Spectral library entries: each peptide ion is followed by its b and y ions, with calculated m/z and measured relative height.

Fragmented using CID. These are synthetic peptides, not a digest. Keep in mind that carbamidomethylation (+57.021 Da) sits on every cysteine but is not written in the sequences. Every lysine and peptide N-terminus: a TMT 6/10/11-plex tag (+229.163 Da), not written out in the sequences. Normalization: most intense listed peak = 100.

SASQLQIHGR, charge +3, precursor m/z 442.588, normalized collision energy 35
(175.119 6) <y1+>
(185.103 10) <y3++>
(232.140 20) <y2+>
(241.645 7) <y4++>
(305.675 5) <y5++>
(317.202 2) <b1+>
(362.217 22) <y6++>
(369.199 70) <y3+>
(388.239 12) <b2+>
(426.246 12) <y7++>
(469.762 3) <y8++>
(475.271 17) <b3+>
(482.283 89) <y4+>
(505.281 1) <y9++>
(547.811 18) <b8++>
(576.322 7) <b9++>
(603.330 100) <b4+>
(610.342 57) <y5+>
(716.414 24) <b5+>
(723.426 13) <y6+>
(844.473 16) <b6+>
(957.557 6) <b7+>

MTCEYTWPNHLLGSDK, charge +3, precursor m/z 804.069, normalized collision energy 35
(376.276 16) <y1+>
(462.258 3) <b2+>
(491.303 4) <y2+>
(499.795 5) <y7++>
(556.817 1) <y8++>
(578.335 7) <y3+>
(605.343 16) <y9++>
(622.289 1) <b3+>
(635.356 33) <y4+>
(698.383 5) <y10++>
(748.440 100) <y5+>
(751.332 7) <b4+>
(775.342 46) <b10++>
(830.438 3) <y12++>
(831.884 27) <b11++>
(861.524 14) <y6+>
(888.426 25) <b12++>
(914.395 3) <b5+>
(916.937 2) <b13++>
(960.453 1) <b14++>
(998.583 4) <y7+>
(1015.443 9) <b6+>
(1017.966 6) <b15++>
(1025.499 3) <y15++>
(1112.626 2) <y8+>
(1201.522 16) <b7+>
(1209.679 5) <y9+>
(1412.618 4) <b9+>

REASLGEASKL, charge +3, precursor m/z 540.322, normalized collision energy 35
(258.161 8) <b2++>
(293.679 3) <b3++>
(337.195 11) <b4++>
(386.271 3) <b1+>
(393.737 11) <b5++>
(422.248 21) <b6++>
(473.792 10) <y7++>
(486.769 100) <b7++>
(489.360 37) <y2+>
(517.308 5) <y8++>
(522.288 43) <b8++>
(565.804 32) <b9++>
(576.392 68) <y3+>
(586.351 3) <b3+>
(647.429 71) <y4+>
(673.383 3) <b4+>
(744.433 6) <b10++>
(776.472 8) <y5+>
(786.467 6) <b5+>
(833.493 17) <y6+>
(843.489 5) <b6+>
(946.577 3) <y7+>
(972.531 8) <b7+>
(1043.568 3) <b8+>
(1104.646 3) <y9+>

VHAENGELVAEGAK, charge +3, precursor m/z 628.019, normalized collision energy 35
(376.276 29) <y1+>
(447.313 17) <y2+>
(483.746 12) <b7++>
(504.334 50) <y3+>
(540.288 44) <b8++>
(589.822 59) <b9++>
(633.377 7) <y4+>
(689.862 100) <b11++>
(704.414 25) <y5+>
(718.373 30) <b12++>
(753.891 54) <b13++>
(803.482 5) <y6+>
(916.567 1) <y7+>
(966.484 1) <b7+>
(1079.568 2) <b8+>